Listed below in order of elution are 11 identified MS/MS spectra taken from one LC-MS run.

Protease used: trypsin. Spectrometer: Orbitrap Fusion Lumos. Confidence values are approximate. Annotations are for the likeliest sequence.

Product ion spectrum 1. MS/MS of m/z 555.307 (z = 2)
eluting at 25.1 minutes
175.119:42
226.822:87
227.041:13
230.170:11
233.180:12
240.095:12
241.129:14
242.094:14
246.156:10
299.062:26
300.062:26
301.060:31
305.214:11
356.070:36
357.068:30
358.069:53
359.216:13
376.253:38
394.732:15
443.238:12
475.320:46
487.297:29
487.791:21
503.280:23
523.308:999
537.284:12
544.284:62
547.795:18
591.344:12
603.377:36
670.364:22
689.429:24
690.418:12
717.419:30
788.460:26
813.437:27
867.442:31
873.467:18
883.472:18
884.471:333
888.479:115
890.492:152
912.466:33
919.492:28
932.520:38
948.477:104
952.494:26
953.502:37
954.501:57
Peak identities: precursor-CH4SO 2+ = 523.308 | b2 = 475.320 | y1 = 175.119 | b1 = 376.253 | b3 = 603.377 | b4 = 717.419 | b5 = 788.460 | a4 = 689.429 | y6-CH4SO = 670.364 | y4-CH4SO = 443.238 | cleaved tag = 305.214
Peptide: (tmtpro)-AVQNAM(ox)R, probability 90%
Matched intensity: 44% | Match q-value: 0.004

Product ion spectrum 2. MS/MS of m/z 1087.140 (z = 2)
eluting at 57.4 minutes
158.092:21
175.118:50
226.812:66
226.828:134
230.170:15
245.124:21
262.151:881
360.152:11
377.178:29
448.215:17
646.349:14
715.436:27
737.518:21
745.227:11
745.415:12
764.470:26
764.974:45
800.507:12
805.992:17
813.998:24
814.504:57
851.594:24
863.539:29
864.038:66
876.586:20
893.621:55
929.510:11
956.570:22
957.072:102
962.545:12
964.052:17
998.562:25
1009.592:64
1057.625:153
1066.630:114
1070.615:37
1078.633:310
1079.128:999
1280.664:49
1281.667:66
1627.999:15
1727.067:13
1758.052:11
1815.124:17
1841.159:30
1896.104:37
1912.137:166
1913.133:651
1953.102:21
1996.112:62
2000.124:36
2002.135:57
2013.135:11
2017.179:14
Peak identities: y2 = 262.151 | precursor-NH3 2+ = 1078.633 | b11 = 1912.137 | y11 isotope = 1281.667 | b2 = 893.621 | y1 = 175.118 | y11 = 1280.664 | b7 2+ isotope = 764.974 | b9 2+ = 863.539 | y3 = 377.178 | b7 2+ = 764.470 | b8 2+ = 813.998 | b11 2+ = 956.570 | y2-NH3 = 245.124 | b1 = 737.518 | y1-NH3 = 158.092 | b2-NH3 = 876.586 | y4 = 448.215 | y6 = 646.349 | y7 = 745.415 | y3-NH3 = 360.152
Peptide: (tmtpro)-K(tmtpro)RPFYQVVVADSR, probability 99%
Matched intensity: 39% | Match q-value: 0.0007

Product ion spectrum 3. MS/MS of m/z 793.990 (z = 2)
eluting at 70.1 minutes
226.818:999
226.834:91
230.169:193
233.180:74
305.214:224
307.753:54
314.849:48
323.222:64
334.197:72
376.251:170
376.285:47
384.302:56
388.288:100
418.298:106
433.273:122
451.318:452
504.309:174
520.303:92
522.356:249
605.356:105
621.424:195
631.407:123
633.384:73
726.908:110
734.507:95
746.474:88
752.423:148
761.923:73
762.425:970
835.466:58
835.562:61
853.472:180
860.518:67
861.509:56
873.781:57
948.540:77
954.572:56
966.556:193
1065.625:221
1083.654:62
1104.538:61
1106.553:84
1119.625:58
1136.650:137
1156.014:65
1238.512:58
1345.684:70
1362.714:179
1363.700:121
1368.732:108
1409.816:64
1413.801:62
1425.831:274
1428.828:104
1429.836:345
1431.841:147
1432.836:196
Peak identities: y1 = 451.318 | y2 = 522.356 | cleaved tag = 305.214 | b7 = 1065.625 | y3 = 621.424 | b6 = 966.556 | b5 = 853.472 | b2 = 504.309 | b1 = 376.251 | b4 = 752.423 | b3 = 605.356 | y4 = 734.507 | b6-H2O = 948.540 | y5 = 835.562 | b5-H2O = 835.466 | b8-NH3 = 1119.625
Peptide: (tmtpro)-AQTFTLVAK(tmtpro), probability 99%
Matched intensity: 31% | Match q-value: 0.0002

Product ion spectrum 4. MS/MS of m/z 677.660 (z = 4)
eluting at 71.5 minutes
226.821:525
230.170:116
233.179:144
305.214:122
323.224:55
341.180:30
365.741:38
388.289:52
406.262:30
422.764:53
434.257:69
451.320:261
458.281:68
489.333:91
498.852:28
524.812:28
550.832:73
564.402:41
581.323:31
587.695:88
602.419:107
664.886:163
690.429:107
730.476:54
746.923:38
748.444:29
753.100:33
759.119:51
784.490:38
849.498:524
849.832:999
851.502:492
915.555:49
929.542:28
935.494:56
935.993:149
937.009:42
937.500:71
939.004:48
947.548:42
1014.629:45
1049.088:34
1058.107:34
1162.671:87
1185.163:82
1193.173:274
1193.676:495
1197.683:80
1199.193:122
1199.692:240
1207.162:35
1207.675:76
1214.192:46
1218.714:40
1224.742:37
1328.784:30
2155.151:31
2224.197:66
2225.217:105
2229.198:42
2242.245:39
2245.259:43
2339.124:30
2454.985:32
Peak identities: y1 = 451.320 | b6 2+ = 664.886 | cleaved tag = 305.214 | y6 2+ = 690.429 | b4 2+ = 550.832 | b1 = 434.257 | b11 3+ = 753.100 | b2 = 581.323 | b6 = 1328.784 | y5 3+ = 406.262 | y3 2+ = 498.852
Peptide: (tmtpro)-EFSK(tmtpro)LDYYGLK(tmtpro)K(tmtpro), probability 90%
Matched intensity: 13% | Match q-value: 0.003

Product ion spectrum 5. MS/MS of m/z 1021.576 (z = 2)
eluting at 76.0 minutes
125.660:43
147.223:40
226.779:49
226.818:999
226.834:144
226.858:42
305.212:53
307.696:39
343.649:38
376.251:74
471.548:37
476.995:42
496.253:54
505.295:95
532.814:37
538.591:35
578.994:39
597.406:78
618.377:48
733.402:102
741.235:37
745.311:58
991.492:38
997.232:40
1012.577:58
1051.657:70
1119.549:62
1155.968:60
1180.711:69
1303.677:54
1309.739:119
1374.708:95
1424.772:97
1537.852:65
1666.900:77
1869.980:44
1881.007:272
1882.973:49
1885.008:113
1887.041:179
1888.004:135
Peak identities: y12 = 1309.739 | b4 = 733.402 | y13 = 1424.772 | b10 = 1374.708 | b2 = 505.295 | y5 = 597.406 | y15 = 1666.900 | b1 = 376.251 | y10 = 1051.657 | y11 = 1180.711 | y14 = 1537.852 | b7 = 1119.549 | precursor-H2O 2+ = 1012.577 | b9 = 1303.677 | cleaved tag = 305.212 | b3 = 618.377 | b6 = 991.492
Peptide: (tmtpro)-AEIDEEQLAAAPVIIR, probability 99%
Matched intensity: 32% | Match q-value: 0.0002

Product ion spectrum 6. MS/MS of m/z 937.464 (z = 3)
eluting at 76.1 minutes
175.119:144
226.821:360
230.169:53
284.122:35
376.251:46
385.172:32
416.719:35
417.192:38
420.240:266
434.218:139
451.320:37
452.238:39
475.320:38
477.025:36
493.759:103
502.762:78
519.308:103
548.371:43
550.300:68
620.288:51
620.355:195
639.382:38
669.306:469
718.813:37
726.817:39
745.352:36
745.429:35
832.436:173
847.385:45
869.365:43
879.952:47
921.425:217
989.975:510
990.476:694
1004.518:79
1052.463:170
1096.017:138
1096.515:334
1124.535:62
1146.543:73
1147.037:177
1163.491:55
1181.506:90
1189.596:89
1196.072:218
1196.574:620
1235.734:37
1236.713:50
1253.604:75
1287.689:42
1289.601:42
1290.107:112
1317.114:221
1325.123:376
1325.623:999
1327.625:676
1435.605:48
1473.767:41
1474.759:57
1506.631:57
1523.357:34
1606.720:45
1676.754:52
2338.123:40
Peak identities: y18 2+ isotope = 990.476 | y18 2+ = 989.975 | y11 2+ = 669.306 | y20 2+ isotope = 1096.515 | b1 = 420.240 | y22 2+ = 1196.072 | y8 = 921.425 | b3 = 620.355 | y21 2+ isotope = 1147.037 | b5 = 832.436 | y9 = 1052.463 | y1 = 175.119 | y3 = 434.218 | y20 2+ = 1096.017 | b2 = 519.308 | y10 = 1181.506 | b7 = 1004.518 | y21 2+ = 1146.543 | y13-NH3 = 1506.631 | b12 isotope = 1474.759 | y10-H2O = 1163.491 | y15-NH3 = 1676.754 | y5 = 620.288 | y12-NH3 = 1435.605 | b14 2+ = 879.952 | y15 2+ = 847.385 | b12 = 1473.767 | y12 2+ = 726.817 | y3-NH3 = 417.192 | internal-PDA = 284.122 | internal-TPDA = 385.172
Peptide: (tmtpro)-DVTPDATLAVADREMPGFGEQMR, probability 99%
Matched intensity: 51% | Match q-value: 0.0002

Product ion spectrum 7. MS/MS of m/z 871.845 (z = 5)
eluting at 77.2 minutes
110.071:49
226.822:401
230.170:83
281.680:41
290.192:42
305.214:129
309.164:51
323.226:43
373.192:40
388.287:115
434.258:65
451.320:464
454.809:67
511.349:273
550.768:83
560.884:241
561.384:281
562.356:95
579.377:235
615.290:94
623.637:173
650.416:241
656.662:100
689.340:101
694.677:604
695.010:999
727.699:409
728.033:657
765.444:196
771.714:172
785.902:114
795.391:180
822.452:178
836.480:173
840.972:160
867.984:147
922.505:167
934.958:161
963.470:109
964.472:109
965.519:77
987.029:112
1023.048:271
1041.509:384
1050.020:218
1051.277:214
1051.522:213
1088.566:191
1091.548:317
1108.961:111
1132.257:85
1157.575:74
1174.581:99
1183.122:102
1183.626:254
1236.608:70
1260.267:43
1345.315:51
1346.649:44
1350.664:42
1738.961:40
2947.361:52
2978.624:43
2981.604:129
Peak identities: b16 3+ isotope = 695.010 | b17 3+ isotope = 728.033 | b16 3+ = 694.677 | y1 = 451.320 | b17 3+ = 727.699 | b16 2+ = 1041.509 | y3 = 650.416 | y2 = 579.377 | y4 = 765.444 | y9 2+ = 822.452 | b14 3+ = 623.637 | y5 = 836.480 | y11 2+ = 922.505 | b14 2+ = 934.958 | cleaved tag = 305.214 | y12 2+ = 987.029 | b6 isotope = 964.472 | b6 = 963.470 | b15 3+ = 656.662 | y2-NH3 = 562.356 | b8 2+ = 615.290 | b7 2+ = 550.768 | y6 = 965.519 | b1 = 434.258 | immonium H = 110.071 | y2 2+ = 290.192 | y2-NH3 2+ = 281.680 | y10-H2O = 1738.961
Peptide: (tmtpro)-ENSQEAHEAIRPSDVNVMAESLK(tmtpro)DMEADAQK(tmtpro), probability 99%
Matched intensity: 55% | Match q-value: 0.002

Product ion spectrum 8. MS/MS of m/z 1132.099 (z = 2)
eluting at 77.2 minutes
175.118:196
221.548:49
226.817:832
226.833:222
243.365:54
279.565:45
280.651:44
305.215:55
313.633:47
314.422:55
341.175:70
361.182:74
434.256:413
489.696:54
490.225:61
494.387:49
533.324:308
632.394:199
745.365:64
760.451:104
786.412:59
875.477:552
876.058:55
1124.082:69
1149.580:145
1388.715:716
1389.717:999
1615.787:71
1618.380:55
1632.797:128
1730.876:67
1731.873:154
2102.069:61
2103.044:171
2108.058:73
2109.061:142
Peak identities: y14 isotope = 1389.717 | y14 = 1388.715 | b5 = 875.477 | b1 = 434.256 | b2 = 533.324 | b3 = 632.394 | y1 = 175.118 | y11 = 1149.580 | b4 = 760.451 | y3 = 361.182 | y17 = 1730.876 | y4 = 490.225 | cleaved tag = 305.215
Peptide: (tmtpro)-EVVQDPAAGTAGFLIEADR, probability 99%
Matched intensity: 60% | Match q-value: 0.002

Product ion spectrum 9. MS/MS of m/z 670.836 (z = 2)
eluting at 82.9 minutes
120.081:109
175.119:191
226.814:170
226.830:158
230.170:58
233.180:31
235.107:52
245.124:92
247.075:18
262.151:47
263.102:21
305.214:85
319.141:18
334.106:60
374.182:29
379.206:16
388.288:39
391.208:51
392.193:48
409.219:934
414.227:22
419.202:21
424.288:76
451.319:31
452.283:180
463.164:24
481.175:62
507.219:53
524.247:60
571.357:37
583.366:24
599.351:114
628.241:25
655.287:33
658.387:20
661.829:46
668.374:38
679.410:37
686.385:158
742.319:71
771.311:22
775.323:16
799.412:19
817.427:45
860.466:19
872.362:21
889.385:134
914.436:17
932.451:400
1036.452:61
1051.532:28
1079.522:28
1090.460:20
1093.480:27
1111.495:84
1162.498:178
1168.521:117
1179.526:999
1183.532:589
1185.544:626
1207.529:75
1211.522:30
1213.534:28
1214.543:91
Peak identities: y3 = 409.219 | b5 = 932.451 | y1 = 175.119 | b1 = 452.283 | b3 = 686.385 | y7 = 889.385 | b2 = 599.351 | immonium F = 120.081 | y2-NH3 = 245.124 | cleaved tag = 305.214 | a1 = 424.288 | y6 = 742.319 | internal-FSMD = 481.175 | internal-SMD = 334.106 | y4 = 524.247 | y4-NH3 = 507.219 | internal-FS = 235.107 | y3-H2O = 391.208 | y3-NH3 = 392.193 | y2 = 262.151 | precursor-H2O 2+ = 661.829 | b4 = 817.427 | b3-H2O = 668.374 | a2 = 571.357 | y5 = 655.287 | b6 = 1079.522 | internal-DF = 263.102 | y7-NH3 = 872.362 | a3 = 658.387 | b4-H2O = 799.412 | internal-MD = 247.075 | y5-H2O 2+ = 319.141 | b5-H2O = 914.436
Peptide: (tmtpro)-FFSMDFSR, probability 99%
Matched intensity: 47% | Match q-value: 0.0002

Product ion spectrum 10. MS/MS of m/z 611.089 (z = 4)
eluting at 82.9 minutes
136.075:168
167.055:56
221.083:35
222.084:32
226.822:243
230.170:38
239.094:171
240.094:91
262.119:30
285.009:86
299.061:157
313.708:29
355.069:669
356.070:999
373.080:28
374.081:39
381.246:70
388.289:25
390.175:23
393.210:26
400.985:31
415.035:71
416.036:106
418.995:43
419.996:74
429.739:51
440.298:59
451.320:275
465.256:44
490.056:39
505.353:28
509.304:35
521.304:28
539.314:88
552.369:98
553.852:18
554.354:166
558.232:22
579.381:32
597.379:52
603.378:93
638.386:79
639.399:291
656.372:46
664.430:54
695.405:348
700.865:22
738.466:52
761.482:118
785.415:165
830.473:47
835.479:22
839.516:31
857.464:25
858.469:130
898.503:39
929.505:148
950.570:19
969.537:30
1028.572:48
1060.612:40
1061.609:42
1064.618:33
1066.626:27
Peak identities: b4 = 695.405 | y3 = 639.399 | y1 = 451.320 | immonium Y = 136.075 | b6 = 929.505 | b5 = 858.469 | y2 = 552.369 | b2 = 539.314 | b3 = 638.386 | y4 = 738.466 | b7 = 1028.572 | a5 = 830.473 | y5 = 839.516 | b2-H2O = 521.304 | internal-QNF = 390.175
Peptide: (tmtpro)-FSVGYAVQNFNATVSTK(tmtpro), probability 99%
Matched intensity: 29% | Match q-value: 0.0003

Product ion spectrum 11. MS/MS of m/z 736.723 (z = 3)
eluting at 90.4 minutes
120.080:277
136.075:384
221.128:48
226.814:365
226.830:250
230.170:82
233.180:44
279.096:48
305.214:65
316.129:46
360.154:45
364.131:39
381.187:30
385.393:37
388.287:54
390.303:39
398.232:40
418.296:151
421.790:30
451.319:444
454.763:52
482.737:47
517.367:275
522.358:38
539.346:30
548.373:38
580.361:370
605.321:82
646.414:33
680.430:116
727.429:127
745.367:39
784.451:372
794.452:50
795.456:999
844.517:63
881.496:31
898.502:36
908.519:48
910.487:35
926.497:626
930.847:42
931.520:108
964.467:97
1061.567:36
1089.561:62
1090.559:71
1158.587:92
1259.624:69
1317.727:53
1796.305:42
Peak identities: b4 = 795.456 | b5 = 926.497 | y1 = 451.319 | immonium Y = 136.075 | y4 = 784.451 | y2 = 580.361 | immonium F = 120.080 | b2 = 517.367 | b1 = 418.296 | y3 = 727.429 | b3 = 680.430 | y5 = 931.520 | b7-H2O = 1158.587 | b6 isotope = 1090.559 | b8-H2O = 1259.624 | cleaved tag = 305.214 | b6 = 1089.561 | internal-YD = 279.096 | a1 = 390.303 | a5 = 898.502 | a6 = 1061.567
Peptide: (tmtpro)-LVYDMYSTFGFEK(tmtpro), probability 99%
Matched intensity: 71% | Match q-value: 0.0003